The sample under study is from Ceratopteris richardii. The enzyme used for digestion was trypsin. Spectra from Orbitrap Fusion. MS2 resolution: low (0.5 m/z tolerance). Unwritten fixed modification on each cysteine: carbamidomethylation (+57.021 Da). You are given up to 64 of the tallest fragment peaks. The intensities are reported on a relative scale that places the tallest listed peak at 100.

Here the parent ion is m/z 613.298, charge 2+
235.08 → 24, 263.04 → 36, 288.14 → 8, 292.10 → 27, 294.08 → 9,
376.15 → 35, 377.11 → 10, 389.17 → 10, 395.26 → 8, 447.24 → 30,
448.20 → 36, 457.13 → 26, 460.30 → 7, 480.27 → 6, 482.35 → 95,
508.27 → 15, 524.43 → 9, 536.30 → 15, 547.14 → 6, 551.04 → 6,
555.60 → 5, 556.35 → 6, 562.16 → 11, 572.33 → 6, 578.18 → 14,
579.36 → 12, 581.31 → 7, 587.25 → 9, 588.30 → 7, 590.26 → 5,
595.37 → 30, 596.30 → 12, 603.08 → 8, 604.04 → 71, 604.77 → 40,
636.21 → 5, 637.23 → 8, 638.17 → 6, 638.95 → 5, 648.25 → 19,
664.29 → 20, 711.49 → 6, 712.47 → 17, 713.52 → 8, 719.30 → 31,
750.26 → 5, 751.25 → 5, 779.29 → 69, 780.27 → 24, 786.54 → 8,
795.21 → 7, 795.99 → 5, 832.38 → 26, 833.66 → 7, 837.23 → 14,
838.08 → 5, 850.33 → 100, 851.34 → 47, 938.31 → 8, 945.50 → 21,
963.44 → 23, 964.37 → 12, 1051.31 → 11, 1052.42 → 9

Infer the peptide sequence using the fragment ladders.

With a charge of 2+, the precursor at m/z 613.298 amounts to 1224.581 Da as a neutral molecule.

y ions read from the C-terminal end; the starting point is water plus a proton (19.018):
y2 288.14: +269.12 = a mass that would fit L/I + R
y3 389.17: +101.03 = T
y4 536.30: +147.13 = possibly F, or M(+15.99)
y5 664.29: +127.99 = K/Q
y6 779.29: +115.00 = D
y7 850.33: +71.04 = A
y8 963.44: +113.11 = L/I
Subtracting the last y ion from MH+: 262.15 = a mass that would fit D + F, or D + M(+15.99), or M + M, or V + Y

Take a proton (1.007) as the start and read the b series from the N-terminus:
b2 263.04: +262.03 = a mass that would fit D + F, or D + M(+15.99), or M + M, or V + Y
b3 376.15: +113.11 = L/I
b4 447.24: +71.09 = A
b5 562.16: +114.92 = D
b7 837.23: +275.07 = a mass that would fit C(+57.02) + D, or F + K/Q, or K/Q + M(+15.99)
b8 938.31: +101.08 = T
b9 1051.31: +113.00 = L/I
Going from the last b ion to the whole peptide (MH+ minus water): 156.27 = R

Together the steps give {262.03}LAD(K/Q){147.13}TLR, with each open stretch written as its mass. L stands for leucine or isoleucine, which have the same mass.

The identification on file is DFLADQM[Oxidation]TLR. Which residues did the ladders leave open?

DF weighs 262.095, for the gap of 262.03.
M[Oxidation] weighs 147.035, for the gap of 147.13.
The whole peptide comes to 1224.581 Da, against 1224.581 measured.

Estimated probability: 0.99
Fragment matches: y7 = 850.33 | y8 2+ = 482.35 | parent-H2O 2+ = 604.04 | y6 = 779.29 | y7 M+1 = 851.34 | b2 = 263.04 | b3 = 376.15 | b4 = 447.24 | y7-H2O = 832.38 | y6 M+1 = 780.27 | a2 = 235.08 | y8 = 963.44 | y8-H2O = 945.50 | y5 = 664.29 | y4 = 536.30 | b7 = 837.23 | y8 M+1 = 964.37 | b9 = 1051.31 | b5 = 562.16 | y3 = 389.17 | b3 M+1 = 377.11 | b9 M+1 = 1052.42 | y2 = 288.14 | b8 = 938.31 | b7 M+1 = 838.08